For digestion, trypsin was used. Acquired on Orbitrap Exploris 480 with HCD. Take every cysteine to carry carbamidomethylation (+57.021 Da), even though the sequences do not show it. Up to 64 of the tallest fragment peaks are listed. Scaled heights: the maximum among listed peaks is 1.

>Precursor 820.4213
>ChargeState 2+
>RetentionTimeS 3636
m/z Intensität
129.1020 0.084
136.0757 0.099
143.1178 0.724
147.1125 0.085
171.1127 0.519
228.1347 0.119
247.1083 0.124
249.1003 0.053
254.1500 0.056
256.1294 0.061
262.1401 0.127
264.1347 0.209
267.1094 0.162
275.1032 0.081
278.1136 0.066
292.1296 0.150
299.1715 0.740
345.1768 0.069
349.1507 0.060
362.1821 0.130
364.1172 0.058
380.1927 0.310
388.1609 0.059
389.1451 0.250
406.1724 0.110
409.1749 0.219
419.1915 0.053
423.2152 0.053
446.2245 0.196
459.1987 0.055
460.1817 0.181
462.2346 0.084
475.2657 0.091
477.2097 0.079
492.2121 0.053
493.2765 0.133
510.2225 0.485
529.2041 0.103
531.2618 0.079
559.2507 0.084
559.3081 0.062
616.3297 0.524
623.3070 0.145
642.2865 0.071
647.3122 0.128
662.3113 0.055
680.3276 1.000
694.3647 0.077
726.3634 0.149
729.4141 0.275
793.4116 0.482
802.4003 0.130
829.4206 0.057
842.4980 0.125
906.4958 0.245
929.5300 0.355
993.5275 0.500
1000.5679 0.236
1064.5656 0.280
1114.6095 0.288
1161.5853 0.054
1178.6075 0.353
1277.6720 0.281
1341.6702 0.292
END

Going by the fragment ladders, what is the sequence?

Neutral precursor mass: 1638.828 Da, from m/z 820.4213 at charge 2+.

The y ions, taken from the C-terminus, build up from water plus a proton (19.018):
y1 147.1125: +128.0947 = K
y2 262.1401: +115.0276 = D
y3 409.1749: +147.0348 = M(+15.99)
y4 510.2225: +101.0476 = T
y5 623.3070: +113.0845 = L/I
y6 680.3276: +57.0206 = G
y7 793.4116: +113.0840 = L/I
y8 906.4958: +113.0842 = L/I
y9 993.5275: +87.0317 = S
y10 1064.5656: +71.0381 = A
y11 1178.6075: +114.0419 = N
y12 1341.6702: +163.0627 = Y
Gap from the last y ion to MH+: 298.17 = an unassigned stretch

Reading from the N-terminal end, the b series starts at a proton (1.007):
b2 171.1127: +170.1054 = a gap (could be A + V, or G + L/I, in either order)
b3 299.1715: +128.0588 = Q
b4 462.2346: +163.0631 = Y
b6 647.3122: +185.0776 = a gap (could be A + N, or G + Q, in either order)

Partial sequence: <170.1054>QYNASLLGLTM[Oxidation]DK. Each L may be isoleucine.

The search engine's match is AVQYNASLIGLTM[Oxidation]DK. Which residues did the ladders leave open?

AV weighs 170.106, for the gap of 170.1054.
Its calculated mass is 1638.829 Da, and the precursor gives 1638.828.

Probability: 0.99
Peak assignments:
129.1020,y_1-H2O
136.0757,Y immonium
143.1178,a_2
147.1125,y_1
171.1127,b_2
228.1347,int(VQ)
262.1401,y_2
264.1347,int(QY-CO)
278.1136,int(YN)
292.1296,int(QY)
299.1715,b_3
345.1768,y_3-CH4SO
349.1507,int(YNA)
364.1172,int(TM[Oxidation]D)
406.1724,int(QYN)
409.1749,y_3
446.2245,y_4-CH4SO
462.2346,b_4
477.2097,int(QYNA)
492.2121,y_4-H2O
510.2225,y_4
559.2507,b_5-NH3
559.3081,y_5-CH4SO
616.3297,y_6-CH4SO
623.3070,y_5
647.3122,b_6
662.3113,y_6-H2O
680.3276,y_6
726.3634,y_13-H2O²⁺
729.4141,y_7-CH4SO
793.4116,y_7
829.4206,b_8-H2O
842.4980,y_8-CH4SO
906.4958,y_8
929.5300,y_9-CH4SO
993.5275,y_9
1000.5679,y_10-CH4SO
1064.5656,y_10
1114.6095,y_11-CH4SO
1161.5853,y_11-NH3
1178.6075,y_11
1277.6720,y_12-CH4SO
1341.6702,y_12